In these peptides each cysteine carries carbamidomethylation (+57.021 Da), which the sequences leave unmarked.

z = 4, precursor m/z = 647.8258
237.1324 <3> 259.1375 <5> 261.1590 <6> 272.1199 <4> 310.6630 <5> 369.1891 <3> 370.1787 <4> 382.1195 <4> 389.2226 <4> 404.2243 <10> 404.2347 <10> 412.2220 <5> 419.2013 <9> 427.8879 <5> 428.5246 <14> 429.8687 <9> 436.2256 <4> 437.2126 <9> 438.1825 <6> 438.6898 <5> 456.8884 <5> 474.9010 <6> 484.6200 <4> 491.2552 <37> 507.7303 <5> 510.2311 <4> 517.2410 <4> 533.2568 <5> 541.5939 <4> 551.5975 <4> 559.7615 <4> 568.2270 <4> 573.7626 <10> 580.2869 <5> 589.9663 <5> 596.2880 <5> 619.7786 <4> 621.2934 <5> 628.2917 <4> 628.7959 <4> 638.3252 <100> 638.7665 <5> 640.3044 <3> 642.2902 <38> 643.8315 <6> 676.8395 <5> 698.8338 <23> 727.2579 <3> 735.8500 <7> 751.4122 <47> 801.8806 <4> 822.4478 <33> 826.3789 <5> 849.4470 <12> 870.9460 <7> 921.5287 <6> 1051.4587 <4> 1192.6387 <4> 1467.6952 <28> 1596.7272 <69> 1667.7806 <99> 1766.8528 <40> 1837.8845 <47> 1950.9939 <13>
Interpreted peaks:
| m/z | ion |
|---|---|
| 404.2243 | y3 |
| 491.2552 | y4 |
| 638.3252 | y5 |
| 751.4122 | y6 |
| 822.4478 | y7 |
| 921.5287 | y8 |
| 1192.6387 | y11 |
| 237.1324 | b2 |
| 437.2126 | b4 |
| 573.7626 | b10^2+ |
| 642.2902 | b11^2+ |
| 428.5246 | b11^3+ |
| 698.8338 | b12^2+ |
| 1467.6952 | b13 |
| 1596.7272 | b14 |
| 1667.7806 | b15 |
| 1766.8528 | b16 |
| 1837.8845 | b17 |
| 1950.9939 | b18 |
| 259.1375 | y2-NH3 |
| 621.2934 | y5-NH3 |
| 310.6630 | y5-H2O^2+ |
| 419.2013 | b4-H2O |
| 507.7303 | b9-H2O^2+ |
| 261.1590 | int(IF) |
Best match: HVEAHDETLNHIAEAVAIFSQTR
Confidence: 0.99
Runners-up: none
Elemental formula: C112H174N34O37
Precursor error: -1.5 ppm
Backbone bonds with an ion: 13 of 22
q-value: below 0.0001
From protein: Sensor protein DivL (divL, Q9RQQ9)
Organism: Caulobacter vibrioides
Measured neutral mass: 2587.274 Da

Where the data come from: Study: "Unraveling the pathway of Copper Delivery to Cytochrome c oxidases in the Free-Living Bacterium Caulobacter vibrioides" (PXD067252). The sample material stems from Caulobacter vibrioides NA1000. Conditions of this sample: strain: NA1000; material: whole cells. The enzyme used for digestion was trypsin. The peptides were measured on timsTOF Pro.